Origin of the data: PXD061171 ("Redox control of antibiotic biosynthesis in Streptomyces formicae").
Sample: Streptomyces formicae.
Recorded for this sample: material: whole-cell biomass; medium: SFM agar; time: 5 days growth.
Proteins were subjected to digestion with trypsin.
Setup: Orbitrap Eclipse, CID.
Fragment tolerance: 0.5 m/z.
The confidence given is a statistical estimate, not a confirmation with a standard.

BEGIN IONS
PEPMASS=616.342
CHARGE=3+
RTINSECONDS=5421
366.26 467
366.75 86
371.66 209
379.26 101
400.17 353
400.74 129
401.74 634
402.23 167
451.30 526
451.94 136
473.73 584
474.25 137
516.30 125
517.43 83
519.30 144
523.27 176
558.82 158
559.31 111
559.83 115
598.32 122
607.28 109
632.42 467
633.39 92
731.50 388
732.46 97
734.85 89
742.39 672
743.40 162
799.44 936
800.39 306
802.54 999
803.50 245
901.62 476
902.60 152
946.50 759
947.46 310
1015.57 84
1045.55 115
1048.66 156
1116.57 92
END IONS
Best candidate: (tmtpro)-VDLVAVFGPEHGFR
Certainty: very strong, 99%
Chemical formula: C80[13C]7H132N20[15N]2O22; Calculated mass: 1846.0062 Da; Explained intensity: 74%; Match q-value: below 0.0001; Measured neutral mass: 1846.004 Da
Annotated peaks: 371.66 [y6++], 379.26 [y3+], 400.17 [y7++], 473.73 [y8++], 516.30 [y4+], 519.30 [b2+], 523.27 [y9++], 558.82 [y10++], 632.42 [b3+], 633.39 [b3+ M+1], 731.50 [b4+], 732.46 [b4+ M+1], 734.85 [b11++], 742.39 [y6+], 743.40 [y6+ M+1], 799.44 [y7+], 800.39 [y7+ M+1], 802.54 [b5+], 803.50 [b5+ M+1], 901.62 [b6+], 902.60 [b6+ M+1], 946.50 [y8+], 947.46 [y8+ M+1], 1045.55 [y9+], 1048.66 [b7+], 1116.57 [y10+]